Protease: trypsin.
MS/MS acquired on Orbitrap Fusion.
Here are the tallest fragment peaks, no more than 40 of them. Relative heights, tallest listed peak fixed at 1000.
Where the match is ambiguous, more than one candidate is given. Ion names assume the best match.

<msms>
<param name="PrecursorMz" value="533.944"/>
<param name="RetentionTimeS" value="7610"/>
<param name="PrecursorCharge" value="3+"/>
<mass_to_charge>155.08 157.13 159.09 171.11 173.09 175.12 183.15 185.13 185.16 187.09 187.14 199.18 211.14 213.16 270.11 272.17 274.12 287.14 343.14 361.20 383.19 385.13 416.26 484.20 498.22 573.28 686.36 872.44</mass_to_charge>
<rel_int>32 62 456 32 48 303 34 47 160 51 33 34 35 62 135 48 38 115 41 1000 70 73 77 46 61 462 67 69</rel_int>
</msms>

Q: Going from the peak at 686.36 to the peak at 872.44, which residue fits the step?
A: Difference 186.08, in line with tryptophan (W) (residue mass 186.08).

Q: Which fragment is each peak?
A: 155.08 (internal AT-H2O), 159.09 (W immonium), 173.09 (internal AT), 175.12 (y1), 183.15 (internal LP-CO), 185.16 (a2), 211.14 (internal LP), 213.16 (b2), 287.14 (y4++), 361.20 (y2), 573.28 (y4), 686.36 (y5), 872.44 (y6)

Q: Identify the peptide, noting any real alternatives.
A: IVDDATLWLPDWR
Certainty: 99%

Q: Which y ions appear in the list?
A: y1, y2, y4, y5 and y6.

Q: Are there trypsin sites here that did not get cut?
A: None.

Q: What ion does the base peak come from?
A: m/z 361.20 corresponds to y2, i.e. the last 2 residues (WR), charge 1+.

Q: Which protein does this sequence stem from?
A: Pyridoxamine 5'-phosphate oxidase family protein (SPO3596, Q5LMG7, Ruegeria pomeroyi), residues 67 to 79.